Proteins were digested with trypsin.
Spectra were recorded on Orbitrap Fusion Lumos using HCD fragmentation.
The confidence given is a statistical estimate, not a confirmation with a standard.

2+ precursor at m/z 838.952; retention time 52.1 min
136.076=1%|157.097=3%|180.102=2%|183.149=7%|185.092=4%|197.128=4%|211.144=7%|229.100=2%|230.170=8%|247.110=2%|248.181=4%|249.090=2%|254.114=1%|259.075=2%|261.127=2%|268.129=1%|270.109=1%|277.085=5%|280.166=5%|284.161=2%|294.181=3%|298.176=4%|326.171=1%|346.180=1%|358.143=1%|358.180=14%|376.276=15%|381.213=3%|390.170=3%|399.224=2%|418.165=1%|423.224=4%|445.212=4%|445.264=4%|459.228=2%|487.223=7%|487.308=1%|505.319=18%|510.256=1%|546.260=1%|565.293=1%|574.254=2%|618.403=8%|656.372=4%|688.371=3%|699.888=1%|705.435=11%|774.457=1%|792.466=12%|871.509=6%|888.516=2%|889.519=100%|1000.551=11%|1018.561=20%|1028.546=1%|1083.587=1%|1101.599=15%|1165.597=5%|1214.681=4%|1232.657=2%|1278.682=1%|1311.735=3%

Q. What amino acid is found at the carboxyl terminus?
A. Lysine (K)

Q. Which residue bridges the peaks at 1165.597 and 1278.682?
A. Delta = 113.085; match: leucine or isoleucine (L/I) (residue mass 113.084).

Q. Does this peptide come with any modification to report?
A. Yes: oxidation on M6 and a TMT 6/10/11-plex tag on K13.

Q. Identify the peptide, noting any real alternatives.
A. ITSPLM[Oxidation]EPSSIEK[TMT6plex] (firm)

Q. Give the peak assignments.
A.
m/z 157.097: internal SP-CO
m/z 183.149: internal PL-CO
m/z 185.092: internal SP
m/z 197.128: b2-H2O
m/z 211.144: internal PL
m/z 230.170: whole tag
m/z 249.090: internal M[Oxidation]E-CO
m/z 259.075: internal M[Oxidation]E-H2O
m/z 261.127: internal LM[Oxidation]
m/z 277.085: internal M[Oxidation]E
m/z 280.166: internal SPL-H2O
m/z 284.161: b3-H2O
m/z 298.176: internal SPL
m/z 358.180: internal PLM[Oxidation]
m/z 376.276: y1
m/z 381.213: b4-H2O
m/z 390.170: internal LM[Oxidation]E
m/z 399.224: b4
m/z 445.212: internal SPLM[Oxidation]
m/z 445.264: y6^2
m/z 487.223: internal PLM[Oxidation]E
m/z 487.308: y2-H2O
m/z 505.319: y2
m/z 618.403: y3
m/z 656.372: y10-CH4SO^2
m/z 688.371: y10^2
m/z 705.435: y4
m/z 774.457: y5-H2O
m/z 792.466: y5
m/z 871.509: y6-H2O
m/z 889.519: y6
m/z 1000.551: y7-H2O
m/z 1018.561: y7
m/z 1101.599: y8-CH4SO
m/z 1165.597: y8
m/z 1214.681: y9-CH4SO
m/z 1278.682: y9
m/z 1311.735: y10-CH4SO

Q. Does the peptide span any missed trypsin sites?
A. Count: 0.